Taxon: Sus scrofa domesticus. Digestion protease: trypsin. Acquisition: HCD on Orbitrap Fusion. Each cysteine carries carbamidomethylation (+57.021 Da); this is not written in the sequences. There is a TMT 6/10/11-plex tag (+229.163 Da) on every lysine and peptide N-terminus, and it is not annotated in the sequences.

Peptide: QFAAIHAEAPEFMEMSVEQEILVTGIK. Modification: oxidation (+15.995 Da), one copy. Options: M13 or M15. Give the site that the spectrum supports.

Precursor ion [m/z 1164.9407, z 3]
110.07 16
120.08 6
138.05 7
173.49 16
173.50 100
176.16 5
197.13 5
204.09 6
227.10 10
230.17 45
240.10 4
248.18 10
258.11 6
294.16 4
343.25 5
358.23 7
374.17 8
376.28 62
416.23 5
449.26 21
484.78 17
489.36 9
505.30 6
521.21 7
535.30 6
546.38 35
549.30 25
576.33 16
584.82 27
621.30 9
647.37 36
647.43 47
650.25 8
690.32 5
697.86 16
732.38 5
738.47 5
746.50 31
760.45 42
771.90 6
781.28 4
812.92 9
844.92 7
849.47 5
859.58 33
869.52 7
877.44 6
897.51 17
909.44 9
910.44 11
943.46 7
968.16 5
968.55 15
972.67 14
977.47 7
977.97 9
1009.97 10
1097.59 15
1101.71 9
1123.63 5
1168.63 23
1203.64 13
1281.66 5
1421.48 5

Position of the modification: M13. Written out: QFAAIHAEAPEFM(ox)EMSVEQEILVTGIK. Evidence: b13²⁺ at 844.92 and b14²⁺ at 909.44. Fits M13. Does not fit M15.

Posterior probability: 0.95
Peak annotations:
mz,ion
376.28,y1
647.43,y4
230.17,intact tag
760.45,b5
647.37,b4
546.38,y3
859.58,y6
746.50,y5
584.82,b9²⁺
549.30,b8²⁺
1168.63,b9
449.26,b6²⁺
484.78,b7²⁺
897.51,b6
576.33,b3
697.86,b11²⁺
110.07,Imm-H
968.55,b7
1097.59,b8
972.67,y7
227.10,int PE
1009.97,b16-NH3²⁺
1101.71,y8
909.44,b14²⁺
489.36,y2
650.25,int PEFM(ox)E
374.17,int PEF
358.23,b1
869.52,a6
521.21,int PEFM(ox)
844.92,b13²⁺
505.30,b2
120.08,Imm-F
258.11,int EQ
240.10,int EQ-H2O